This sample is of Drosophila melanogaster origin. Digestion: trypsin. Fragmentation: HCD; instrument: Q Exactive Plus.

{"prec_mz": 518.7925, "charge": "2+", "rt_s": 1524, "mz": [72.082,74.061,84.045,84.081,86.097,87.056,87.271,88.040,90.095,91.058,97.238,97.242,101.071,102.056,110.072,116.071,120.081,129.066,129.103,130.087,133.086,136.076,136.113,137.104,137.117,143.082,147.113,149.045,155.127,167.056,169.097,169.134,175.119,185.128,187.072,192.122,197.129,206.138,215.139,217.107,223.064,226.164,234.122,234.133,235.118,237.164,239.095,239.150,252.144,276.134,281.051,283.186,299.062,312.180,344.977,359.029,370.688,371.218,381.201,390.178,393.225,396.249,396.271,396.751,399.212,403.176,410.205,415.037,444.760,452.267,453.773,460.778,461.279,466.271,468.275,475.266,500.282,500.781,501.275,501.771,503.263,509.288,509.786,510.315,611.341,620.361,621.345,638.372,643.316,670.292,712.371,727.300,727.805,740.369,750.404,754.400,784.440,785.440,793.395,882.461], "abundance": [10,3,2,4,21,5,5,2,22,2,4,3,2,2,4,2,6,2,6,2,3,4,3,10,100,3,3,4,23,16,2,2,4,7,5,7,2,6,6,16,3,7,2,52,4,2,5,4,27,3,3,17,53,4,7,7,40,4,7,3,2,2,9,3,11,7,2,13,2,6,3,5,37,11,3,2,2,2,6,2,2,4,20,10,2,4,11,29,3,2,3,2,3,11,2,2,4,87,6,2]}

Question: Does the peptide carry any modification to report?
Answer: Yes. To be listed: a heavy SILAC label on K2 and a heavy SILAC label on K9.

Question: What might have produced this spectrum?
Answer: DK[Label:13C(6)15N(2)]FQNIGAK[Label:13C(6)15N(2)] (0.99)

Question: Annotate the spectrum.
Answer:
155.127 y1+
226.164 y2+
283.186 y3+
396.271 y4+
510.315 y5+
638.372 y6+
785.440 y7+
393.225 y7++
461.279 y8++
252.144 b2+
399.212 b3+
754.400 b6+
882.461 b8+
137.117 y1-H2O+
621.345 y6-NH3+
234.133 b2-H2O+
235.118 b2-NH3+
381.201 b3-H2O+
88.040 a1+
371.218 a3+
509.786 precursor-H2O++
129.066 internal GA
276.134 internal FQ
390.178 internal FQN
503.263 internal FQNI
84.045 imm(Q-NH3)
86.097 imm(L/I)
87.056 imm(N)
101.071 imm(Q)
120.081 imm(F)

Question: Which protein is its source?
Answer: Heat shock protein 60A (Hsp60A, O02649), residues 84 to 92 (other genes whose proteins hold it: 1).

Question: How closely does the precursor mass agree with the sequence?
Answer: Compared with the calculated m/z (518.7915), the error amounts to +2.0 ppm.

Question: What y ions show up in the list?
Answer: y1, y2, y3, y4, y5, y6, y7 and y8.